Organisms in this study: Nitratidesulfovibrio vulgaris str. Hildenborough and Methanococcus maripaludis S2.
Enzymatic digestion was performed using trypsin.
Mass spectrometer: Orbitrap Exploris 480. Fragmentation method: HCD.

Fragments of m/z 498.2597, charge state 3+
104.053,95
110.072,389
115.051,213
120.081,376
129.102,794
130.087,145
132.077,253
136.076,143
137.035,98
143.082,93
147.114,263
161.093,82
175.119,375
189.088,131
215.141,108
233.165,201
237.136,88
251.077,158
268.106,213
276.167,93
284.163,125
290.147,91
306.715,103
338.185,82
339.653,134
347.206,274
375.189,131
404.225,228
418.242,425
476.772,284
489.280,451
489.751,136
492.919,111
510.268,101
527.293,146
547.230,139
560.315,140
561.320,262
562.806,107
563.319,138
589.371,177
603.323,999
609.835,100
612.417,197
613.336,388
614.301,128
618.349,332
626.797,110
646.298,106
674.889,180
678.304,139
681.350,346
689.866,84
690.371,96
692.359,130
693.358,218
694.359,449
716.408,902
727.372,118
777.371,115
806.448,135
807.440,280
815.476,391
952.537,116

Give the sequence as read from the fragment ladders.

Precursor m/z 498.2597 at 3+ works out to 1491.757 Da neutral mass.

y ions read from the C-terminal end; the starting point is water plus a proton (19.018):
y1 175.119: +156.101 = R
y2 276.167: +101.048 = T
y3 347.206: +71.039 = A
y4 418.242: +71.036 = A
y5 489.280: +71.038 = A
y6 603.323: +114.043 = N
y7 716.408: +113.085 = L/I
y8 815.476: +99.068 = V
y9 952.537: +137.061 = H
How far from the last y ion to MH+? 540.23 = residues not identified by this step

The b ions, taken from the N-terminus, build up from a proton (1.007):
b(n) 268.106: +267.099 = residues not identified by this step
b(n) 678.304: +410.198 = residues not identified by this step
b(n) 777.371: +99.067 = V

Between the cleavages of b 268.106 and y 952.537, by the precursor mass: 273.13 = a gap that may be S + W (this step gives no order)

From these steps alone: [gap 267.099][gap 273.13]HVLNAAATR. Leu and Ile weigh the same, so both are written L.

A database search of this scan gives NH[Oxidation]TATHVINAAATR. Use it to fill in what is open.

267.099: NH[Oxidation], 267.097 by calculation
273.13: TAT, 273.132 by calculation
The peptide's calculated mass is 1491.754 Da.

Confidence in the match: 90%
Assigned peaks: y1 175.119 | y2 276.167 | y3 347.206 | y4 418.242 | y5 489.280 | y6 603.323 | y7 716.408 | y8 815.476 | y9 952.537 | y9 2+ 476.772 | y10 2+ 527.293 | y12 2+ 613.336 | y13 2+ 689.866 | b2 268.106 | b6 678.304 | b6 2+ 339.653 | b7 777.371 | y13-NH3 2+ 681.350 | b2-NH3 251.077 | internal-AA 143.082 | internal-HV 237.136 | internal-THV 338.185 | immonium H 110.072 | y13 2+ iso1 690.371